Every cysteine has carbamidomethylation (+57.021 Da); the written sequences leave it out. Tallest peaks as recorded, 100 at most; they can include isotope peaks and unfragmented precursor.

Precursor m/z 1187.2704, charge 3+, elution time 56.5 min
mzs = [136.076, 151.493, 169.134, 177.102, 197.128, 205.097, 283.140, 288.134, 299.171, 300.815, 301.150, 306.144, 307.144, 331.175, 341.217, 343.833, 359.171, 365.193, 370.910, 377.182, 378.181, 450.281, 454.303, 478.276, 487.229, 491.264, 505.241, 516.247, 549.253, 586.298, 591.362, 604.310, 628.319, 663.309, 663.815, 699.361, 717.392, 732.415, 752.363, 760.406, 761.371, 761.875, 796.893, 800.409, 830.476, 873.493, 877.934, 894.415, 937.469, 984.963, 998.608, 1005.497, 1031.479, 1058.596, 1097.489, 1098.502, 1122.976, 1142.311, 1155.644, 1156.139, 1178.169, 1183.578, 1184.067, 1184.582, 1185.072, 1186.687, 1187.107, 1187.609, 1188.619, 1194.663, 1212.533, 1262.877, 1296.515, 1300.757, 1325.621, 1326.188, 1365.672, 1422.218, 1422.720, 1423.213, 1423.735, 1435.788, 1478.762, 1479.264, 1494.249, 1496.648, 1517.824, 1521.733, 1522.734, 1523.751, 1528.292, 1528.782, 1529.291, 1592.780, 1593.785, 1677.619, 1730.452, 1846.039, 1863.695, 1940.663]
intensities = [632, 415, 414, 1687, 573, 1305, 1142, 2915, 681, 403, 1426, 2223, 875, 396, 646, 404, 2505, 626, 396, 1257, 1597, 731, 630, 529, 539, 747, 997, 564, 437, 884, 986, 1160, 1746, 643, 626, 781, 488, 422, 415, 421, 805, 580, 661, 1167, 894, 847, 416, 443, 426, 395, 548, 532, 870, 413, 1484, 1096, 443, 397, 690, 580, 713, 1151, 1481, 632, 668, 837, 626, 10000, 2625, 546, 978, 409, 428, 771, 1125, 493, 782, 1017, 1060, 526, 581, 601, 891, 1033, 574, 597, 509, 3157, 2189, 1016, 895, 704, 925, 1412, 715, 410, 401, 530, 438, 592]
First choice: GFTAQVIILNHPGQISAGYAPVLDCHTAHIACK (99%)
Modifications: only the fixed ones
Theoretical neutral mass: 3558.7864 Da
Mass error: +0.8 ppm
Share of listed intensity explained: 59%
Backbone bonds with an ion: 19 of 32
Protein's organism: Homo sapiens
Ion assignments: y13 1521.733, b3-18 288.134, b4-18 359.171, b3 306.144, y13 13C 1522.734, y5 628.319, a2 177.102, y3 378.181, y9 1097.489, int. TAQ 301.150, y14 1592.780, b2 205.097, b4 377.182, y7 800.409, b6 604.310, y22(2+) 1183.578, int. PGQ 283.140, y11 1325.621, y9 13C 1098.502, y26(2+) 13C 1422.720, y27(2+) 13C 1479.264, y26(2+) 1422.218, b5 505.241, y10 1212.533, y28(2+) 13C2 1529.291, y28(2+) 1528.292, b8 830.476, y27(2+) 1478.762, b6-18 586.298, y13(2+) 761.371, y25(2+) 1365.672, y6 699.361, y4 491.264, y14 13C 1593.785, y28(2+) 13C 1528.782, int. AQV 299.171, y14(2+) 796.893, int. QVI 341.217, y11(2+) 663.309, Y immonium 136.076, int. QVII 454.303, int. LNH 365.193, y11(2+) 13C 663.815, y13(2+) 13C 761.875, int. PV 197.128, b11 1194.663, b5-18 487.229, int. ILNH 478.276, y26(2+) 13C2 1423.213, b7 717.392, y9(2+) 549.253, y8 937.469, y13-18(2+) 752.363, int. PV-28 169.134

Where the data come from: Taxon: Homo sapiens. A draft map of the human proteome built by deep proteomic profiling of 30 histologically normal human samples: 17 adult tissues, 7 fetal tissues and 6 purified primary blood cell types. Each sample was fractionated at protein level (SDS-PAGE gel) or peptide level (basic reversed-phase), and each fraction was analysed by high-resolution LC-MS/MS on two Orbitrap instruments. Experimental condition: clinical group: histologically normal; time: fetal; material: ovary; extract: basic reversed-phase peptide fractionation; method: basic reversed-phase fractionation, LTQ Orbitrap Elite; fraction: 02. Dissociation method: HCD.